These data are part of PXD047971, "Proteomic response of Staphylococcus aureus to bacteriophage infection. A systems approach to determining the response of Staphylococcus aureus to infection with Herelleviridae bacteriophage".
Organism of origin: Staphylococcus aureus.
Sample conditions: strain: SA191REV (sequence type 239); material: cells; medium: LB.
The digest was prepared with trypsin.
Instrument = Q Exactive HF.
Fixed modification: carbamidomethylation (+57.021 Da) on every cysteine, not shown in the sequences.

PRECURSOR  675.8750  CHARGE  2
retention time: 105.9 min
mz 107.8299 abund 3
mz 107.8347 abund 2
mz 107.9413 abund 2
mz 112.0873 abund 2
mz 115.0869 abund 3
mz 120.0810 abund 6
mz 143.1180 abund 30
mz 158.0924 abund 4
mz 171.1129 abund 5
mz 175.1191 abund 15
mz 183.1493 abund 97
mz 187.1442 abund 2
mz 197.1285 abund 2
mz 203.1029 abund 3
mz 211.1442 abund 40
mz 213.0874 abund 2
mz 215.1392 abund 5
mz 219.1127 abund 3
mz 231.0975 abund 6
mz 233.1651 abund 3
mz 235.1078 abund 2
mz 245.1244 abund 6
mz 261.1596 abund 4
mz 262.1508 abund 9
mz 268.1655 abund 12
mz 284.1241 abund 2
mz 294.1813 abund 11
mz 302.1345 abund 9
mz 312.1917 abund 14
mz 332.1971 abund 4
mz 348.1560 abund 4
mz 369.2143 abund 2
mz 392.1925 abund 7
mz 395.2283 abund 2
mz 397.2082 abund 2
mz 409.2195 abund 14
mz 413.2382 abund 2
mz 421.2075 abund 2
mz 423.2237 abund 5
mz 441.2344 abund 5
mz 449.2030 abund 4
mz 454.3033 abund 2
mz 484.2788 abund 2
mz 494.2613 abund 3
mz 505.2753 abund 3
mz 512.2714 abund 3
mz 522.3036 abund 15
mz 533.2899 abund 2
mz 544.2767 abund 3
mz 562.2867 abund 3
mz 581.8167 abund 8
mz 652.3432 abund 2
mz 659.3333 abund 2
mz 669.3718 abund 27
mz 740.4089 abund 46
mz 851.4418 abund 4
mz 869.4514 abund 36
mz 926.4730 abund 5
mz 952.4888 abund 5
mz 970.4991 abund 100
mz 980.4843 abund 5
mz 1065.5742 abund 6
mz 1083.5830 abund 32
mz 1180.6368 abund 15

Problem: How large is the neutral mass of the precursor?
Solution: From (m/z − 1.00728) × 2 we get 1349.735 Da.

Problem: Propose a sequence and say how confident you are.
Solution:
#1 GLPLTEAFLFSR (99%)

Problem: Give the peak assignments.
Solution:
Imm-R-17: 112.0873
Imm-F: 120.0810
a2: 143.1180
y1-17: 158.0924
b2: 171.1129
y1: 175.1191
LP-28 internal: 183.1493
LT-28 internal: 187.1442
LT-18 internal: 197.1285
TE-28 internal: 203.1029
LP internal: 211.1442
TE-18 internal: 213.0874
LT internal: 215.1392
AF internal: 219.1127
TE internal: 231.0975
FL-28 internal: 233.1651
FS internal: 235.1078
y2-17: 245.1244
FL internal: 261.1596
y2: 262.1508
b3: 268.1655
TEA-18 internal: 284.1241
PLT-18 internal: 294.1813
TEA internal: 302.1345
PLT internal: 312.1917
AFL internal: 332.1971
EAF internal: 348.1560
y3-17: 392.1925
y3: 409.2195
PLTE internal: 441.2344
TEAF internal: 449.2030
y4-17: 505.2753
PLTEA internal: 512.2714
y4: 522.3036
y9-18^2+: 533.2899
y10-18^2+: 581.8167
y5-17: 652.3432
y5: 669.3718
y6: 740.4089
y7-18: 851.4418
y7: 869.4514
y8-18: 952.4888
y8: 970.4991
y9-18: 1065.5742
y9: 1083.5830
y10: 1180.6368

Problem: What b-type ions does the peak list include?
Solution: b2 and b3.

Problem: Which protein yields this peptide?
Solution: Pyruvate dehydrogenase E1 component subunit alpha (pdhA, P60089), residues 114 to 125.

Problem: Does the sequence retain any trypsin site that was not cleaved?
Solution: None.